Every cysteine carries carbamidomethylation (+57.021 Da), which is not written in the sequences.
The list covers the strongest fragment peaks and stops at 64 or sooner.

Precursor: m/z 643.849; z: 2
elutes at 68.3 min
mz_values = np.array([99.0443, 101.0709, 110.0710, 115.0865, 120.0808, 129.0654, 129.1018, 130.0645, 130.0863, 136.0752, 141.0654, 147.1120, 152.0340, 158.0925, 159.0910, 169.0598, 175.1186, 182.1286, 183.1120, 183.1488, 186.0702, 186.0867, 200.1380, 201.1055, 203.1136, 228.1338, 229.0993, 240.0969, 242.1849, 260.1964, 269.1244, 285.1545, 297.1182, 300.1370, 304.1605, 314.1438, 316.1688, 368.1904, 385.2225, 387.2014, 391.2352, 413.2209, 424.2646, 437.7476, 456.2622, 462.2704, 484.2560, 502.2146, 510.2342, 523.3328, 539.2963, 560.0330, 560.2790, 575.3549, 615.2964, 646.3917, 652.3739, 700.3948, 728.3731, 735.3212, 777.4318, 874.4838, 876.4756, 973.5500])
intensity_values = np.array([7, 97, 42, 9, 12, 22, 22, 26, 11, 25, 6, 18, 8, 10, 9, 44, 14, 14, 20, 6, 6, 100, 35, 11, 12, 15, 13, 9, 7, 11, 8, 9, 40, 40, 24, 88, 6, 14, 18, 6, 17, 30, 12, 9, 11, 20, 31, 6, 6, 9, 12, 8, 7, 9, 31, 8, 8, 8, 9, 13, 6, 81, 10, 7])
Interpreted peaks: 147.11 -> y1 +K; 260.20 -> y2 +L; 391.24 -> y3 +M; 462.27 -> y4 +A; 575.35 -> y5 +L; 646.39 -> y6 +A; 777.43 -> y7 +M; 874.48 -> y8 +P; 437.75 -> y8^2+; 973.55 -> y9 +V; 186.09 -> b2 +GQ; 314.14 -> b3 +Q; 129.10 -> y1-H2O; 130.09 -> y1-NH3; 242.18 -> y2-H2O; 169.06 -> b2-NH3; 297.12 -> b3-NH3; 158.09 -> a2; 200.14 -> internal-QV-CO; 201.11 -> internal-PM-CO; 228.13 -> internal-QV; 229.10 -> internal-PM; 300.14 -> internal-PMA; 316.17 -> internal-MAL; 387.20 -> internal-MALA; 413.22 -> internal-PMAL; 484.26 -> internal-PMALA; 615.30 -> internal-PMALAM; 101.07 -> imm(Q)
What it could be:
1. GQQVPMALAMLK - secure, 99%
Modifications: none; Molecular formula: C56H99N15O15S2; Explained intensity: 65%; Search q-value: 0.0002; Measured neutral mass: 1285.683 Da; Stretches of unproven order: G1-Q2

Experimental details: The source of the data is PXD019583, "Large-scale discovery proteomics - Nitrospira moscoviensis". organism=Nitrospira moscoviensis. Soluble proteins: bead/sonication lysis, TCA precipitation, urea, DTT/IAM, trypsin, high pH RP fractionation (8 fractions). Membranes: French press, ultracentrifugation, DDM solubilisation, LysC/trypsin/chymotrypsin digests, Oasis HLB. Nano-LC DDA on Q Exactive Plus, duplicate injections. Sample conditions: run type: fraction series; strain: M-1; genome: NZ_CP011801.1; material: cells; medium: NOB mineral salts medium with nitrite; setting: membrane bioreactor, steady state; extract: soluble protein fraction, high pH reversed-phase fractionated; fraction: high pH fraction 7. Digestion: trypsin.